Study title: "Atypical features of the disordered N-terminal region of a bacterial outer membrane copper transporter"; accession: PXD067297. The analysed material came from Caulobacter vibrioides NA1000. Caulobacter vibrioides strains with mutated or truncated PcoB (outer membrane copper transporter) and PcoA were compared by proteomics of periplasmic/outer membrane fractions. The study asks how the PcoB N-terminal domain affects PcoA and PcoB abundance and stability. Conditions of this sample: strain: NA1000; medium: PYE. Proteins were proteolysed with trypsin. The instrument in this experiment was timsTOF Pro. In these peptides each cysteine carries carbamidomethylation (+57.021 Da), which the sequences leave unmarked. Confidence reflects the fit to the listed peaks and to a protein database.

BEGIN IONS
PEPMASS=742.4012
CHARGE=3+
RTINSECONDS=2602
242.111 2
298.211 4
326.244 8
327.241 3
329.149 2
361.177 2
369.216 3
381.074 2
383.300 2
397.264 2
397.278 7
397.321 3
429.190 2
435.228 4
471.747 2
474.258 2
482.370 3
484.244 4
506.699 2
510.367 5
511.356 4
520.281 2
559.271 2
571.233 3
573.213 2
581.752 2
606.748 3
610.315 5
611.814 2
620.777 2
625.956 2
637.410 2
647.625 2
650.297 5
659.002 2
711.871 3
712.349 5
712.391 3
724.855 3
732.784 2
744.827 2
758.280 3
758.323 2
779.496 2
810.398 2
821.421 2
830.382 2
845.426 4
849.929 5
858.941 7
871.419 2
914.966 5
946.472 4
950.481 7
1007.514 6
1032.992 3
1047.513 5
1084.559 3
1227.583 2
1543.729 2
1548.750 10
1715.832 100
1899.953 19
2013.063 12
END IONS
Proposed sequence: VILALPATVDGQTTAHYIADR, 0.90
Mods: none; Molecular formula: C99H161N27O31; Calculated monoisotopic mass: 2224.1852 Da; Error: -1.5 ppm; Intensity explained: 55%; Backbone bonds with an ion: 9 of 20; Taxon: Caulobacter vibrioides
Annotation:
298.211  ILA internal
326.244  b3
361.177  y3
397.278  b4
482.370  a5
510.367  b5
779.496  b8
845.426  y7
914.966  y17++
946.472  y8
950.481  y18++
1047.513  y9
1715.832  y16
1899.953  y18
2013.063  y19